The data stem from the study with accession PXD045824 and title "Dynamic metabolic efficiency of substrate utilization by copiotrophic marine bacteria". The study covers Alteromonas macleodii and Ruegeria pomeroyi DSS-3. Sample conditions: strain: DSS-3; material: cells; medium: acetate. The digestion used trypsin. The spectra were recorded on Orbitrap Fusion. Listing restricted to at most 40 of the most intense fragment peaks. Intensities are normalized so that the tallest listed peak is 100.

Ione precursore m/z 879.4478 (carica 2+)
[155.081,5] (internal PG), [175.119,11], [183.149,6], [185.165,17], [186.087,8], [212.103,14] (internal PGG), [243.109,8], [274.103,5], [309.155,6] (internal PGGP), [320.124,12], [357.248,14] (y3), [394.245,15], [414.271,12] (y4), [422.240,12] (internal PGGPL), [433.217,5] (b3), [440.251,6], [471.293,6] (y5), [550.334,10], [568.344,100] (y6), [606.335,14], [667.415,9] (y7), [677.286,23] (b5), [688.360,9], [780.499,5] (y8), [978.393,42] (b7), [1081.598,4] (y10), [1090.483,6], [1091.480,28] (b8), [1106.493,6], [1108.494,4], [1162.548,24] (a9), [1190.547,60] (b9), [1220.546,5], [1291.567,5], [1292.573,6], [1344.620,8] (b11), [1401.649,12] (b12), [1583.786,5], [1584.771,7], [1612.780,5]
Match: FEREDWDIVPGGPLK (0.99)
Elemental formula: C81H120N20O24 | Error: +1.5 ppm | Bond coverage: 8 of 14 | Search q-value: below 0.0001 | From protein: Hydrolase, carbon-nitrogen family (SPOA0076, Q5LLF1) | Taxon: Ruegeria pomeroyi | Measured neutral mass: 1756.881 Da